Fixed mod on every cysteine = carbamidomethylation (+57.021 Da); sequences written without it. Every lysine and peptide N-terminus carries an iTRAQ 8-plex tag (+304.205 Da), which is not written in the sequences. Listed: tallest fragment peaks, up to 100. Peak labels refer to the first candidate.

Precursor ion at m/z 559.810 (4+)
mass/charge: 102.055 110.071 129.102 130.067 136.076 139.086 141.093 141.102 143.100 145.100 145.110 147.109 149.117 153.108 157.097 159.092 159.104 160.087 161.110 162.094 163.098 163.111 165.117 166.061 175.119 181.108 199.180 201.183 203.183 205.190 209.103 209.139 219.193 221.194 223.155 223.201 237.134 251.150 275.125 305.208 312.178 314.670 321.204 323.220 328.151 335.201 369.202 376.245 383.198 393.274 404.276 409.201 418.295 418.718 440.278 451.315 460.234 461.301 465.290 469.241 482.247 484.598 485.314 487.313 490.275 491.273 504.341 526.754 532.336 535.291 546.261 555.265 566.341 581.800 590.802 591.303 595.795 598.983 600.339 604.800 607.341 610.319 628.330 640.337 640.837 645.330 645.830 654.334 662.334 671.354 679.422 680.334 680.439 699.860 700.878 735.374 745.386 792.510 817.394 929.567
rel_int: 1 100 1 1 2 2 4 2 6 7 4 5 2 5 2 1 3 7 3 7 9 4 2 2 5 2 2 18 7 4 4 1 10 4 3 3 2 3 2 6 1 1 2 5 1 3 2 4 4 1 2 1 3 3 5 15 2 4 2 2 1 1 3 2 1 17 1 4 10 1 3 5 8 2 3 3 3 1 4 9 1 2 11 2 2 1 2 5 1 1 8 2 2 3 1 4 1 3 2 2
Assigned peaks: 451.315 y1, 566.341 y2, 679.422 y3, 792.510 y4, 929.567 y5, 465.290 y5^2, 376.245 b1, 491.273 b2, 628.330 b3, 314.670 b3^2, 383.198 b4^2, 418.718 b5^2, 469.241 b6^2, 526.754 b7^2, 555.265 b8^2, 604.800 b9^2, 654.334 b10^2, 482.247 b11^3, 610.319 b3-H2O, 460.234 b6-H2O^2, 546.261 b8-H2O^2, 595.795 b9-H2O^2, 645.330 b10-H2O^2, 600.339 a3, 129.102 int. GV-CO, 157.097 int. GV, 181.108 int. HA-CO, 209.103 int. HA, 209.139 int. VH-CO, 223.155 int. HL-CO, 237.134 int. VH, 251.150 int. HL, 275.125 int. HH, 110.071 H immonium, 305.208 tag ion, 645.830 b10-H2O^2 isotope
Call: ADHHATN[Deamidated]GVVHLIDK
Conf.: 98%
Modified residues: deamidation on N7

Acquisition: Sample origin: Homo sapiens. Sample details: material: uterosacral ligament connective tissue. Digestion was done with trypsin. Instrument for these spectra: Q Exactive.